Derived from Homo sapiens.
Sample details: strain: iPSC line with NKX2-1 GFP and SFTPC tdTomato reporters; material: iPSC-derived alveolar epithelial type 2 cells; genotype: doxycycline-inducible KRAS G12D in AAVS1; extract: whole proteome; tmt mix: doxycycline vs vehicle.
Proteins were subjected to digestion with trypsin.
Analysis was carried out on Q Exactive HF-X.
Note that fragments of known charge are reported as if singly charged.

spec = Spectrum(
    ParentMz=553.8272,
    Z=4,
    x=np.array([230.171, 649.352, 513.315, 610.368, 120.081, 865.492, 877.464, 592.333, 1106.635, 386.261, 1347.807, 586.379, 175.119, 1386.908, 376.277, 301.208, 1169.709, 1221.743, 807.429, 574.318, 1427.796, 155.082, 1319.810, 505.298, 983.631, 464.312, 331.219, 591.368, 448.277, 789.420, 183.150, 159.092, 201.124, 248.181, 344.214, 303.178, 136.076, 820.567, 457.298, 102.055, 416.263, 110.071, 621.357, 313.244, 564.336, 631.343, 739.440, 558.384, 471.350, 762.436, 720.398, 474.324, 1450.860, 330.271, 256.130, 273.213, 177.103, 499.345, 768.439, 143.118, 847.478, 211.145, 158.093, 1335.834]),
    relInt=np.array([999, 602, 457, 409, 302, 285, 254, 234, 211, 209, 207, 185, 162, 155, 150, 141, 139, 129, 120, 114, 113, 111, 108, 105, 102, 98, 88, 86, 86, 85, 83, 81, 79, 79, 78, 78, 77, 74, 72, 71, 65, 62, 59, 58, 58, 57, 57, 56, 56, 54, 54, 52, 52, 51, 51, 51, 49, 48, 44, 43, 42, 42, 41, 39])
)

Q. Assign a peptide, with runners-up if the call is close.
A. [+229.1629]-AFGSGIDIK[+229.1629]PGTPPIAGR (secure)

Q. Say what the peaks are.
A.
  230.171 intact tag
  649.352 b(5)
  513.315 y(5)
  610.368 y(6)
  120.081 Imm-F
  865.492 y(9)
  877.464 b(7)
  592.333 b(4)
  1347.807 b(9)
  586.379 int. DIK[+229.1629]
  175.119 y(1)
  301.208 b(1)
  574.318 b(4)-H2O
  155.082 int. PG
  1319.810 a(9)
  505.298 b(3)
  448.277 b(2)
  183.150 int. PI-CO
  303.178 y(3)
  416.263 y(4)
  621.357 a(5)
  564.336 a(4)
  631.343 b(5)-H2O
  471.350 int. IK[+229.1629]
  762.436 b(6)
  1450.860 y(12)
  256.130 int. PGT
  273.213 a(1)
  768.439 y(8)
  847.478 y(9)-H2O
  211.145 int. PI
  158.093 y(1)-NH3
  1335.834 y(11)

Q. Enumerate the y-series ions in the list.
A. y1, y3, y4, y5, y6, y8, y9, y11 and y12.

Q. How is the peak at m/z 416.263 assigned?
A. m/z 416.263, ion y(4), the last 4 residues (IAGR), charge 1+.